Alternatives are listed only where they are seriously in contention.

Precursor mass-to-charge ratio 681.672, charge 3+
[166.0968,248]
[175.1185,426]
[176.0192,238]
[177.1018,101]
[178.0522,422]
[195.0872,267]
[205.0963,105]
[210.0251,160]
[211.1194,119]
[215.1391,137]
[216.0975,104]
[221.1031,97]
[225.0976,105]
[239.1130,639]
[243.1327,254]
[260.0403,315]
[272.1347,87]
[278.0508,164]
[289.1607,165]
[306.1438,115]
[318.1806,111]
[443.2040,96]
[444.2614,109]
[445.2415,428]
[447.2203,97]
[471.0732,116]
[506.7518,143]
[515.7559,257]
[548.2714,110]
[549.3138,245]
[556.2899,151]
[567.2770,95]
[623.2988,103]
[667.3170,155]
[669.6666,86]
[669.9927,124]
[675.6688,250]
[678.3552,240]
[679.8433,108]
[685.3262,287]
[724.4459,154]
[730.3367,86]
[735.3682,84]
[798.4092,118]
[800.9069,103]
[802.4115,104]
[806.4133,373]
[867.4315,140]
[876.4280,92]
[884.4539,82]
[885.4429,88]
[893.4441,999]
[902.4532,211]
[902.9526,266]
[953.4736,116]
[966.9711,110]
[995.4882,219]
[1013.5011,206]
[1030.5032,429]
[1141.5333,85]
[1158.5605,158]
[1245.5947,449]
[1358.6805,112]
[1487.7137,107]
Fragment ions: 175.1185 [y1]; 289.1607 [y2]; 549.3138 [y4]; 678.3552 [y5]; 806.4133 [y6]; 893.4441 [y7]; 1030.5032 [y8]; 515.7559 [y8++]; 1158.5605 [y9]; 1245.5947 [y10]; 623.2988 [y10++]; 1358.6805 [y11]; 679.8433 [y11++]; 1487.7137 [y12]; 800.9069 [y13++]; 902.9526 [y15++]; 953.4736 [y16++]; 239.1130 [b2]; 443.2040 [b4]; 556.2899 [b5]; 685.3262 [b6]; 798.4092 [b7]; 885.4429 [b8]; 1013.5011 [b9]; 272.1347 [y2-NH3]; 506.7518 [y8-H2O++]; 1141.5333 [y9-NH3]; 221.1031 [b2-H2O]; 667.3170 [b6-H2O]; 867.4315 [b8-H2O]; 995.4882 [b9-H2O]; 211.1194 [a2]; 675.6688 [precursor-H2O+++]; 177.1018 [internal-GF-CO]; 205.0963 [internal-GF]; 215.1391 [internal-LE-CO]; 216.0975 [internal-SQ]; 225.0976 [internal-HS]; 243.1327 [internal-LE]; 306.1438 [internal-TGF]; 318.1806 [internal-GFL]; 447.2203 [internal-GFLE]
Match: HTGFLEISQHSQEFINR - high, 99%
Modified residues: none; Calculated monoisotopic mass: 2041.9970 Da; Share of listed intensity explained: 69%; Backbone bonds with an ion: 14 of 16; From protein: tRNA methyltransferase 10 homolog C (TRMT10C, Q7L0Y3); Residues: 381-397; Measured neutral mass: 2041.994 Da; Order not shown by the fragments: G3-F4, F14-I15

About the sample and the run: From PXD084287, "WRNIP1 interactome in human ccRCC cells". The material is from Homo sapiens. Sample conditions: strain: 786-O; material: cell lysate immunoprecipitate; health: clear cell renal cell carcinoma; treatment: MG132; time: 6 h; extract: anti-WRNIP1 immunoprecipitation. Proteins were digested with trypsin. Instrument used: Q Exactive HF. Fragmentation used: HCD.